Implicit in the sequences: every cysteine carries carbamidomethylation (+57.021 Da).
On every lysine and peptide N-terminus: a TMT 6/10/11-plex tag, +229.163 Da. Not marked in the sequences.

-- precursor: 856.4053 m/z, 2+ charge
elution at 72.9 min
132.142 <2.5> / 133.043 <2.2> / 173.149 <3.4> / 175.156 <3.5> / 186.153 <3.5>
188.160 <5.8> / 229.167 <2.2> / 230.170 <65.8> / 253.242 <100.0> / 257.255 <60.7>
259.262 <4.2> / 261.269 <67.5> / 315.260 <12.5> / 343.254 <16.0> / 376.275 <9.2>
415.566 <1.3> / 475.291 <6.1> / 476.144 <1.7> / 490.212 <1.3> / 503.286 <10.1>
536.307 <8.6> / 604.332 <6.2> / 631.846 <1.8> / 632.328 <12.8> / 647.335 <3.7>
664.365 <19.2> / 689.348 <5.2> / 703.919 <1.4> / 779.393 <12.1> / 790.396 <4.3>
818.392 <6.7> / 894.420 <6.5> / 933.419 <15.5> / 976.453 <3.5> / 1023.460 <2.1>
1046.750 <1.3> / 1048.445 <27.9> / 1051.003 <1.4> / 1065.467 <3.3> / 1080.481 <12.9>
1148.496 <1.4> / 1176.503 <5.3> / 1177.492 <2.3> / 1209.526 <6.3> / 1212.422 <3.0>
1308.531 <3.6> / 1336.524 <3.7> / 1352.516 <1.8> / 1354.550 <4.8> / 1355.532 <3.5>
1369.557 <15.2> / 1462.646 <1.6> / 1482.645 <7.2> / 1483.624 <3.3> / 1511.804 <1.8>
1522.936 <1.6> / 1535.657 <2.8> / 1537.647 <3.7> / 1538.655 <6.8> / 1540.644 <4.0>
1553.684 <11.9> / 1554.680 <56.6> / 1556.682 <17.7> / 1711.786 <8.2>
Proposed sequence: LCEGEDDQCK, secure, 99%
Elemental formula: C63[13C]8H116N16[15N]2O26S2
Calculated monoisotopic mass: 1710.7959 Da
Mass error: +0.1 ppm
Intensity explained: 42%
Bonds covered: 9 of 9
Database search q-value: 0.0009
Protein match: Uncharacterized protein (MGAL_10B083169, A0A8B6CU91)
Protein positions: 120-129
Measured neutral mass: 1710.796 Da
Order not fixed by the main ion series: none
Fragment ions: [(376.275, "y1"), (536.307, "y2"), (664.365, "y3"), (779.393, "y4"), (894.420, "y5"), (1023.460, "y6"), (1080.481, "y7"), (1209.526, "y8"), (1369.557, "y9"), (343.254, "b1"), (503.286, "b2"), (632.328, "b3"), (689.348, "b4"), (818.392, "b5"), (933.419, "b6"), (1048.445, "b7"), (1176.503, "b8"), (1336.524, "b9"), (647.335, "y3-NH3"), (315.260, "a1"), (475.291, "a2"), (604.332, "a3"), (790.396, "a5"), (476.144, "internal CEGE"), (133.043, "Imm-C(cam)"), (230.170, "cleaved tag")]

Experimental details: The sample was obtained from Mytilus galloprovincialis. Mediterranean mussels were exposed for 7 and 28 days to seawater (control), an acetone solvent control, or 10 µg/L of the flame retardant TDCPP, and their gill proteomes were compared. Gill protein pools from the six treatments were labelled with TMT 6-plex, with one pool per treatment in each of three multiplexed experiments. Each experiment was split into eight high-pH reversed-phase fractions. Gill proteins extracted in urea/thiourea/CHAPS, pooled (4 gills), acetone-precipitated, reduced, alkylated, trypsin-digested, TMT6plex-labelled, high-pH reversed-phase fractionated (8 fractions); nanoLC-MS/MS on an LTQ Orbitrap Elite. The sample: run type: fraction series; material: gills; mixed conditions: control, solvent control (acetone) and TDCPP 10 µg/L at 7 and 28 days; extract: high pH reversed-phase peptide fraction; fraction: fraction 1. The peptides result from digestion with trypsin. Acquisition instrument: LTQ Orbitrap Elite.